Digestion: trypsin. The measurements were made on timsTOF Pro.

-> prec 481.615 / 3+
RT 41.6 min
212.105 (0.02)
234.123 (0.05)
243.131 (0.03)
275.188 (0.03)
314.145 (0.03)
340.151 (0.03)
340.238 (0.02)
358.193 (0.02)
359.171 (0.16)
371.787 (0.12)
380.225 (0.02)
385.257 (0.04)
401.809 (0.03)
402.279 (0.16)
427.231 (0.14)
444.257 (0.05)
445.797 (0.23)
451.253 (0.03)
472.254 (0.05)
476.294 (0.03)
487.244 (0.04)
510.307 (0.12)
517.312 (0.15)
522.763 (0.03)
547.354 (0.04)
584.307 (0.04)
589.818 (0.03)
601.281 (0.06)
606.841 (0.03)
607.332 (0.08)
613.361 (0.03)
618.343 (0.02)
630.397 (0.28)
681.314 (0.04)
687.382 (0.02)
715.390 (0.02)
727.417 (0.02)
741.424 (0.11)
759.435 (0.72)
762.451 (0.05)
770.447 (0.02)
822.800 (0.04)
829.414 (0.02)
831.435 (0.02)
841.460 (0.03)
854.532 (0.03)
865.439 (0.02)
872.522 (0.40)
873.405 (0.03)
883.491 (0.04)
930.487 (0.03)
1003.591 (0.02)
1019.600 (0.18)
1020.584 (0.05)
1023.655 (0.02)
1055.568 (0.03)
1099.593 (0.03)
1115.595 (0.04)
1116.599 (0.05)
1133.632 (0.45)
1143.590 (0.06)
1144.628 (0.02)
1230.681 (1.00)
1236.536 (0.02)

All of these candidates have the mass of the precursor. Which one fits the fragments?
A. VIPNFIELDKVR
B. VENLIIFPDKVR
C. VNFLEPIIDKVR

Answer: A (VIPNFIELDKVR).

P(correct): 0.99
Labelled peaks:
212.105,internal PN
359.171,internal PNF
380.225,y6^2+
385.257,y3-NH3
402.279,y3
472.254,internal IPNF
510.307,y8^2+
517.312,y4
606.841,y10-H2O^2+
607.332,y10-NH3^2+
613.361,y5-NH3
630.397,y5
741.424,y6-H2O
759.435,y6
872.522,y7
1019.600,y8
1116.599,y9-NH3
1133.632,y9
1230.681,y10